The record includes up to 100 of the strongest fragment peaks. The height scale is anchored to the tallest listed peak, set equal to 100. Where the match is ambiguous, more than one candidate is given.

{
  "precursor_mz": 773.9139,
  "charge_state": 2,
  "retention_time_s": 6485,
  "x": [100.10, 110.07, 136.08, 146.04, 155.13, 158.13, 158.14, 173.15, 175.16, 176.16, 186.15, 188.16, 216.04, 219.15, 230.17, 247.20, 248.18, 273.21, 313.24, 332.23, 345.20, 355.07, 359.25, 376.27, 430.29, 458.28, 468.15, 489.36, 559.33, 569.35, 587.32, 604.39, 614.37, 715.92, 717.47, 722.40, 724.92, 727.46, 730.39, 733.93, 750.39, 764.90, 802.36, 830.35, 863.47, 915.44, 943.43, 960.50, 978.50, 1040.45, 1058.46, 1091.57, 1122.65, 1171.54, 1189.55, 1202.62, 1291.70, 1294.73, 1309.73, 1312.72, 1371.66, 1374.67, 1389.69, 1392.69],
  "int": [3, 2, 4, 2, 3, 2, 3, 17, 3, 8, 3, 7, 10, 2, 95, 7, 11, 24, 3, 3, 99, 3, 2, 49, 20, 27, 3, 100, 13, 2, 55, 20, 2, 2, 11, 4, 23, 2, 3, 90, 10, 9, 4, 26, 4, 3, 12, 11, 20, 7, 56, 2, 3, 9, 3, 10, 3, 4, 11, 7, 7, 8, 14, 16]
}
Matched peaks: [(489.36, "y2"), (345.20, "b1"), (230.17, "cleaved tag"), (1058.46, "b6"), (587.32, "b3"), (376.27, "y1"), (458.28, "b2"), (830.35, "b4"), (724.92, "prec-H3PO4 2+"), (430.29, "a2"), (604.39, "y3"), (559.33, "a3"), (943.43, "b5"), (717.47, "y4"), (960.50, "y5"), (216.04, "imm. Y(ph)"), (1202.62, "y7"), (764.90, "prec-H2O 2+"), (1171.54, "b7"), (1040.45, "b6-H2O"), (136.08, "imm. Y"), (802.36, "a4"), (915.44, "a5"), (359.25, "y1-NH3")]
Proposed peptides: {"(+229.16)-DLEY(+79.97)LDLK(+229.16)": "near certain"}
Elemental formula: C62[13C]8H114N11[15N]2O23P | Error: +2.3 ppm | Backbone bonds with an ion: 7 of 7 | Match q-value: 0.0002 | Protein: Pleckstrin homology domain-containing family A member 7 (PLEKHA7, Q6IQ23) | Location: 662-669

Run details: This one is from Homo sapiens. Recorded for this sample: material: epithelial cells; health: HER2-positive breast cancer; extract: phosphotyrosine immunoprecipitation and IMAC phosphopeptide enrichment. Enzyme: trypsin. Recorded with HCD fragmentation (instrument: Q Exactive).